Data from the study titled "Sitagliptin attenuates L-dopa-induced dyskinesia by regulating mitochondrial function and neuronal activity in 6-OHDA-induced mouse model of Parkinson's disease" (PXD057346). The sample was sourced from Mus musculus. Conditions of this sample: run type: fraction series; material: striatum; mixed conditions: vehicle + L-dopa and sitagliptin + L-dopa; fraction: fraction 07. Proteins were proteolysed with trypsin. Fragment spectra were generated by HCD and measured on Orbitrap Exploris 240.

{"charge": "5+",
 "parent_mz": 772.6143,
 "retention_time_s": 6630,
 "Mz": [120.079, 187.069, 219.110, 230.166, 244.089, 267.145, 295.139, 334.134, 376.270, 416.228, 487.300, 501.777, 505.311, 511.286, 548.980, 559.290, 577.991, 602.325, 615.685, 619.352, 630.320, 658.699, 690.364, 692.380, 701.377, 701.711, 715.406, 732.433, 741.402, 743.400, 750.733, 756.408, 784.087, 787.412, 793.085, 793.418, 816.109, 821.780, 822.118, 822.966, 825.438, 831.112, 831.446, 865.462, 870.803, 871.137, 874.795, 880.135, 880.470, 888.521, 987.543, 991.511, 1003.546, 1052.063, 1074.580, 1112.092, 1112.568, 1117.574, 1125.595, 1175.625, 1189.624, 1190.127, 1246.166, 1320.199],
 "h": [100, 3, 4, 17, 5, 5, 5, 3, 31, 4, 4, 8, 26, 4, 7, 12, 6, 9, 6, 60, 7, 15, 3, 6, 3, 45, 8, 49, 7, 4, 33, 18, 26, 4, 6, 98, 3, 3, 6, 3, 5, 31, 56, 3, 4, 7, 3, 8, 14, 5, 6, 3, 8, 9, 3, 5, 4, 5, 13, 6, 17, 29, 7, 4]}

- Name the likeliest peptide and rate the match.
  [TMT6plex]-ADK[TMT6plex]NDDGK[TMT6plex]LSLEEFQLFFADGVLNEK[TMT6plex]
Assignment confidence: 99%

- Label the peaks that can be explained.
  120.079 imm. F, 187.069 int AD, 219.110 int FA, 230.166 cleaved tag, 244.089 int NE, 267.145 int FF-CO, 295.139 int FF, 334.134 int FAD, 376.270 y1, 416.228 b2, 487.300 y2-H2O, 501.777 b5 2+, 505.311 y2, 511.286 b8 3+, 548.980 b9 3+, 559.290 b6 2+, 577.991 b10 3+, 602.325 y3-NH3, 615.685 b11 3+, 619.352 y3, 658.699 b12 3+, 701.711 b13 3+, 715.406 y4-NH3, 732.433 y4, 741.402 y11 2+, 750.733 b14 3+, 793.418 b15 3+, 822.966 b9 2+, 831.112 b16 3+, 831.446 b16 3+ iso1, 880.135 b17 3+, 880.470 b17 3+ iso1, 888.521 y6, 987.543 b12 2+, 991.511 y22 3+, 1003.546 y7, 1052.063 b13 2+, 1074.580 y8, 1117.574 b6, 1125.595 b14 2+, 1189.624 b15 2+, 1190.127 b15 2+ iso1, 1246.166 b16 2+

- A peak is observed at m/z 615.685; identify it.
  The signal at m/z 615.685 corresponds to b11 3+, namely the first 11 residues (ADKNDDGKLSL), charge 3+.